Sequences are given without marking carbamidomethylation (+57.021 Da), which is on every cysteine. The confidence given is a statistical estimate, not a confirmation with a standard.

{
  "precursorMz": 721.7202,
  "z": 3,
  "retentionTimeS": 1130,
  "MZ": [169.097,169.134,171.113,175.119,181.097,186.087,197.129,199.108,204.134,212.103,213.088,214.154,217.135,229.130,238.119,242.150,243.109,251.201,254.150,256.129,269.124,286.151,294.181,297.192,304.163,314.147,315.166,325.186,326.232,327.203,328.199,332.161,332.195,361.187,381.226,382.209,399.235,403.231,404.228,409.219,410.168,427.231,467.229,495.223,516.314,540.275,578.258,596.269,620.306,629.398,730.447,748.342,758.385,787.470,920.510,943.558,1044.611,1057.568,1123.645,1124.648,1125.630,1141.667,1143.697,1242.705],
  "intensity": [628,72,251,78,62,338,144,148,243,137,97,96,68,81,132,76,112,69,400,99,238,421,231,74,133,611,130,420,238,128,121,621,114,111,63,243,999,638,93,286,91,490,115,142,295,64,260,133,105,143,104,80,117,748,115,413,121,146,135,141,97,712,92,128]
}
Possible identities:
1. AGGAGIPAYYTPTGVGTLIAQGK [99%]
Mods: none | Elemental formula: C98H155N25O30 | Calculated monoisotopic mass: 2162.1372 Da | Backbone bonds with an ion: 15 of 22 | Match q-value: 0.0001 | Protein match: Succinyl-CoA:3-ketoacid coenzyme A transferase subunit A (scoA, P56006) | Species: Helicobacter pylori
Fragment ions: 169.097 [internal PA], 171.113 [internal GI], 181.097 [internal TP-H2O], 186.087 [b3+], 199.108 [internal TP], 204.134 [y2+], 238.119 [internal PTG-H2O], 242.150 [internal AGI], 243.109 [internal GGAG], 256.129 [internal PTG], 286.151 [a5+], 314.147 [b5+], 315.166 [y3-NH3+], 332.161 [internal PAY], 332.195 [y3+], 399.235 [a6+], 403.231 [y4+], 409.219 [b6-H2O+], 427.231 [b6+], 495.223 [internal PAYY], 516.314 [y5+], 596.269 [internal PAYYT], 629.398 [y6+], 730.447 [y7+], 758.385 [b9+], 787.470 [y8+], 943.558 [y10+], 1044.611 [y11+], 1123.645 [y12-H2O+], 1124.648 [y12-H2O+ M+1], 1141.667 [y12+], 1242.705 [y13+]

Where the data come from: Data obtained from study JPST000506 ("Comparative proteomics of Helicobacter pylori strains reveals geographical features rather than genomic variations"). Sample conditions: organism: Helicobacter pylori. Protein digestion was performed with trypsin.